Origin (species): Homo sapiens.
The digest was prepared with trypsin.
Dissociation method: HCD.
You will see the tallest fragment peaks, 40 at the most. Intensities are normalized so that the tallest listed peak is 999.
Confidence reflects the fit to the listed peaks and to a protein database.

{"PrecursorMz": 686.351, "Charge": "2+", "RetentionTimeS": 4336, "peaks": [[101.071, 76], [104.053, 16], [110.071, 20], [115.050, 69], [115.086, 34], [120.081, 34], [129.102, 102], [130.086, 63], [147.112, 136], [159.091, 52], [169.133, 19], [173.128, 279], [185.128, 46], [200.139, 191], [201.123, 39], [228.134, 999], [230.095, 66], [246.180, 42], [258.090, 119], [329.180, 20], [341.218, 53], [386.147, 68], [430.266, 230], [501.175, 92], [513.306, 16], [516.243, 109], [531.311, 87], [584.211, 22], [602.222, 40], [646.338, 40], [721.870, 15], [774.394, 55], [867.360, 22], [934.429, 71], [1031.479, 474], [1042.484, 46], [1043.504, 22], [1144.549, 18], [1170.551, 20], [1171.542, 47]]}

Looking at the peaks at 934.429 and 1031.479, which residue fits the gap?
Gap 97.050: proline (P), residue mass 97.053.

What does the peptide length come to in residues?
A total of 12 residues.

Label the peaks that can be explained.
147.112 y1 +K
246.180 y2 +V
430.266 y4 +PS
531.311 y5 +T
646.338 y6 +D
774.394 y7 +Q
934.429 y8 +C(+57.02)
1031.479 y9 +P
516.243 y9^2
115.050 b1 +(+43.01)-A
228.134 b2 +I
341.218 b3 +L
129.102 y1-H2O
130.086 y1-NH3
513.306 y5-H2O
200.139 a2
230.095 PC(+57.02)-CO internal
258.090 PC(+57.02) internal
386.147 PC(+57.02)Q internal
501.175 PC(+57.02)QD internal
602.222 PC(+57.02)QDT internal
101.071 immonium Q

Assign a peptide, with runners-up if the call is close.
(+43.01)-AILPC(+57.02)QDTPSVK
Posterior probability: 99%

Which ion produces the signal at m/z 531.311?
You are looking at y5 at m/z 531.311, which corresponds to the last 5 residues (TPSVK), charge 1+.

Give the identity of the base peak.
m/z 228.134 is assigned as b2, that is, the first 2 residues (AI), charge 1+.